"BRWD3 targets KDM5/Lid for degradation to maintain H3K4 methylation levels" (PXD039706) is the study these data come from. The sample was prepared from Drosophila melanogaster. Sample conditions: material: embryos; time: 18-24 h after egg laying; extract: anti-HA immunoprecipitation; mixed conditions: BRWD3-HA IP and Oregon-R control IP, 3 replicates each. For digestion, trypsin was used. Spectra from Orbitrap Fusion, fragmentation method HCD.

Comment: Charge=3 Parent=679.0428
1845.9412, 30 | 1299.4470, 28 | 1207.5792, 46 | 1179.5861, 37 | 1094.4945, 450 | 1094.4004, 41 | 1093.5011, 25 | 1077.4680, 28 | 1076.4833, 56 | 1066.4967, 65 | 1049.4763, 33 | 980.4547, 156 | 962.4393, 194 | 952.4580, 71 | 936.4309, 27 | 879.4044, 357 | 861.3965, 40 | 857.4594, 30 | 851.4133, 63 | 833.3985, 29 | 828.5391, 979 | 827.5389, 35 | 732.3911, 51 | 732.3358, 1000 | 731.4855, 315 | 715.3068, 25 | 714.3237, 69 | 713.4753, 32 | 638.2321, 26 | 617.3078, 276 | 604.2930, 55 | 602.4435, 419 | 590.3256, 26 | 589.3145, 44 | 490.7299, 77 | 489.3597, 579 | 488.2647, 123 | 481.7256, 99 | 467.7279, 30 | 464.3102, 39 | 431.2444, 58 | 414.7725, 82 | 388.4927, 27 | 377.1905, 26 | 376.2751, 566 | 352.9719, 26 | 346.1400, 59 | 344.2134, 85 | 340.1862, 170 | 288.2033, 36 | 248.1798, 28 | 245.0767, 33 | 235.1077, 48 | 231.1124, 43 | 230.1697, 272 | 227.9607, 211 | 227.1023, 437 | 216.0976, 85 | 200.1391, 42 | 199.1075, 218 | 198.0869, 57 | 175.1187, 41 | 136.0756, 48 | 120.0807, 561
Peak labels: y1+ at 376.28, y2+ at 489.36, y3+ at 602.44, y4+ at 731.49, y5+ at 828.54, y5++ at 414.77, b1+ at 344.21, b2+ at 431.24, b3+ at 488.26, b4+ at 617.31, b5+ at 732.34, b6+ at 879.40, b7+ at 980.45, b8+ at 1094.49, b9+ at 1207.58, y4-H2O+ at 713.48, b5-H2O+ at 714.32, b5-NH3+ at 715.31, b6-H2O+ at 861.40, b7-H2O+ at 962.44, b8-H2O+ at 1076.48, b8-NH3+ at 1077.47, a4+ at 589.31, a6+ at 851.41, a7+ at 952.46, a8+ at 1066.50, a9+ at 1179.59, int(TN-H2O) at 198.09, int(PE-CO) at 199.11, int(TN) at 216.10, int(PE) at 227.10, int(ED) at 245.08, int(LPE) at 340.19, immonium F at 120.08, tag ion at 230.17
Assignment: (+229.16)-NSGEDFTNLPEILK(+229.16)
Estimated probability: 99%
Next best: none
Mods: a TMT 6/10/11-plex tag on the N-terminus and a TMT 6/10/11-plex tag on K14
Calculated mass: 2034.1039 Da
Precursor mass error: +1.3 ppm
Matched intensity: 86%
Cleavages seen: 13 of 13
Protein match: Probable arginine--tRNA ligase, cytoplasmic (ArgRS, Q9VXN4)
Position in protein: 553-566